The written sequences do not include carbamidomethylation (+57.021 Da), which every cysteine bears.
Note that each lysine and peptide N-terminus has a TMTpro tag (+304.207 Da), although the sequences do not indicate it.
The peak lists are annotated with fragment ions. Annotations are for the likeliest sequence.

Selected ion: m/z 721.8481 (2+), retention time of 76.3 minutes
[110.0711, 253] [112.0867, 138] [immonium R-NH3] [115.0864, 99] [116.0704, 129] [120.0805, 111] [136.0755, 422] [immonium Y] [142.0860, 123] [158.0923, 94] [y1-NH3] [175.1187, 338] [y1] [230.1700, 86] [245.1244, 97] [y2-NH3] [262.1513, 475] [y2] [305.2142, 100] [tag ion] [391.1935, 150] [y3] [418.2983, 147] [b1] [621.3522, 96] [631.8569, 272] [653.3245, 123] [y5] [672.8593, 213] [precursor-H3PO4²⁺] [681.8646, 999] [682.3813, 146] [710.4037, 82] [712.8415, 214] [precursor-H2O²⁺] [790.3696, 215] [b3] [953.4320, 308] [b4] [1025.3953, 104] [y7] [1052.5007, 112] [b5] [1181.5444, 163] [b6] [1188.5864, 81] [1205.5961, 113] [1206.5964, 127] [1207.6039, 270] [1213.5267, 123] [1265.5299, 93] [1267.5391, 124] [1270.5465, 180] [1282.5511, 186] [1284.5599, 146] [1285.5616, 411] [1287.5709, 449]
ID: IY[+79.9663]EYVESR - 0.95
Modified residues: phosphorylation on Y2
Theoretical neutral mass: 1441.6815 Da
Precursor mass error: +0.1 ppm
Share of listed intensity explained: 42%
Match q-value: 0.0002
From protein: U4/U6 small nuclear ribonucleoprotein Prp31 (PRPF31, Q8WWY3)
Location: 204-211
Protein's organism: Homo sapiens
Measured neutral mass: 1441.682 Da

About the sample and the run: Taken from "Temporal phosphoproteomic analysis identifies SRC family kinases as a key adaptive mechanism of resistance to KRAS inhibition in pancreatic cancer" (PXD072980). Sample origin: Homo sapiens. The sample: material: pancreatic cancer cells. Protease: trypsin. The spectra come from Orbitrap Exploris 480, and fragmentation was by HCD.